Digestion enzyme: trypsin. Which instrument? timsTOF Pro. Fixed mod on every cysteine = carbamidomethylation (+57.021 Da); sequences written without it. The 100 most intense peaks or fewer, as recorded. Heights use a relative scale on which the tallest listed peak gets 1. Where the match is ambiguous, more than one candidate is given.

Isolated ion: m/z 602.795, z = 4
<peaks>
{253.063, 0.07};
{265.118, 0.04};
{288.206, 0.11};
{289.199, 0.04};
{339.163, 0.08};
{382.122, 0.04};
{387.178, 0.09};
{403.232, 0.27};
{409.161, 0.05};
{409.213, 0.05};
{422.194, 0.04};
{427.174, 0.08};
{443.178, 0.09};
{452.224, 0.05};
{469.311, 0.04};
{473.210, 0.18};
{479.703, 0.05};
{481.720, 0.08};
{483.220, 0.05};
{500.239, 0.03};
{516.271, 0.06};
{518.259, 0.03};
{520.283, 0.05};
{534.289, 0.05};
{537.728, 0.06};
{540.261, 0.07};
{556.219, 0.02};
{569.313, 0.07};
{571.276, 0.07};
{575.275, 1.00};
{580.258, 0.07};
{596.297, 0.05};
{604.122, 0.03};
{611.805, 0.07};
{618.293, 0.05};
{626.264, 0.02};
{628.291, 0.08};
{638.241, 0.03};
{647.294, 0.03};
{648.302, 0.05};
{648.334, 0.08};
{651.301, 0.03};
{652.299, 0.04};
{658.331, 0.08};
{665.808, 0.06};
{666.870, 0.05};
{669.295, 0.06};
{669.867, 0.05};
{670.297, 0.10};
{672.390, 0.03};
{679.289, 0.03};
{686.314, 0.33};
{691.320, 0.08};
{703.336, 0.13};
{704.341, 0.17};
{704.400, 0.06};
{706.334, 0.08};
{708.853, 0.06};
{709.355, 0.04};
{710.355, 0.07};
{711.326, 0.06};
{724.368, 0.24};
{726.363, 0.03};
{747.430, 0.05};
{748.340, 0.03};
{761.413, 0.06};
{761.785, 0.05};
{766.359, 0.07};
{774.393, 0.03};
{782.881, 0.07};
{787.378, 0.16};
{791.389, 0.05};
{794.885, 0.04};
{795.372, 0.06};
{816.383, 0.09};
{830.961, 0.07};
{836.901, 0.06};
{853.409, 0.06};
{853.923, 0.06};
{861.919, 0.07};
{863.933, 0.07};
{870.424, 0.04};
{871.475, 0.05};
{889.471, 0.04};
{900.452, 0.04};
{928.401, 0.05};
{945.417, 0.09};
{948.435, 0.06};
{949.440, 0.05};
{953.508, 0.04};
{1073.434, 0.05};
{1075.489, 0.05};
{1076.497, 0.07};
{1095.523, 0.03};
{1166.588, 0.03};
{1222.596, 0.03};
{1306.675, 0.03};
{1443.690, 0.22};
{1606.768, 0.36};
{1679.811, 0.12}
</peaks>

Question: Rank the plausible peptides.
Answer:
#1 IGHTMEFEQIKEYVQGDDLR [99%]

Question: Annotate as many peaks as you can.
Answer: y5 at 575.275, b13 at 1606.768, y6-17 at 686.314, y3 at 403.232, b12 at 1443.690, b8^2 at 473.210, y6 at 703.336, y2 at 288.206, b7 at 816.383, b8 at 945.417, int. GHTM at 427.174, b5 at 540.261, y10^2 at 611.805, y9-18 at 1076.497, y14-17^2 at 861.919, b6 at 669.295, b14^2 at 853.409, y8-17 at 948.435, b13-17^2 at 795.372, int. IKEY at 534.289, b4 at 409.213, y8-17 M+1 at 949.440, y14^2 at 870.424, b13-18^2 at 794.885, y4 at 518.259, y4-18 at 500.239, y10 at 1222.596, b6-18 at 651.301

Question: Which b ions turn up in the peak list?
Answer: b4, b5, b6, b7, b8, b12, b13 and b14.

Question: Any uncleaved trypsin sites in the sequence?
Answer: No cut occurred after K11, so the count is 1.

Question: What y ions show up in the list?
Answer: y2, y3, y4, y5, y6, y10 and y14.